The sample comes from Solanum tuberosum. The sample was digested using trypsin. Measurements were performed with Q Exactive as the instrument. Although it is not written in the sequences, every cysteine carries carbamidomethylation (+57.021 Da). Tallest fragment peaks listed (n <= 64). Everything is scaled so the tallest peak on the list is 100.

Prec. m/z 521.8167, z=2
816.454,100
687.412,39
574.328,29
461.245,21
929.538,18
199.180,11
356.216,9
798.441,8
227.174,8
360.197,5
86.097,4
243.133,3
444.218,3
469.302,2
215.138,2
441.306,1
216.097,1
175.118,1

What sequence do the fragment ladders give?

Precursor: m/z 521.8167; charge: 2+; neutral mass: 1041.619 Da.

Take water plus a proton (19.018) as the start and read the y series from the C-terminus:
y1 175.118: +156.100 = R
y3 360.197: +185.079 = possibly A + N, or G + Q
y4 461.245: +101.048 = T
y5 574.328: +113.083 = L/I
y6 687.412: +113.084 = L/I
y7 816.454: +129.042 = E
y8 929.538: +113.084 = L/I
The gap from the last y ion to the whole peptide (MH+) is 113.09, which corresponds to L/I

In the b series, reading runs from the N-terminus and begins at a proton (1.007):
b2 227.174: +226.167 = tentatively L/I + L/I
b3 356.216: +129.042 = E
b4 469.302: +113.086 = L/I

The steps fix LLELLT[185.079 Da]R, where a mass stands for residues that they leave open. L stands for leucine or isoleucine, which have the same mass.

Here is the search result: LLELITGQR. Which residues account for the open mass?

Gap 185.079 -> GQ (185.080)
Its calculated mass is 1041.618 Da, and the precursor gives 1041.619.

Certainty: high
Peaks accounted for: {"175.118": "y1", "360.197": "y3", "461.245": "y4", "574.328": "y5", "687.412": "y6", "816.454": "y7", "929.538": "y8", "227.174": "b2", "356.216": "b3", "469.302": "b4", "444.218": "y4-NH3", "798.441": "y7-H2O", "199.180": "a2", "441.306": "a4", "215.138": "int. IT", "243.133": "int. LE", "86.097": "Imm-L/I"}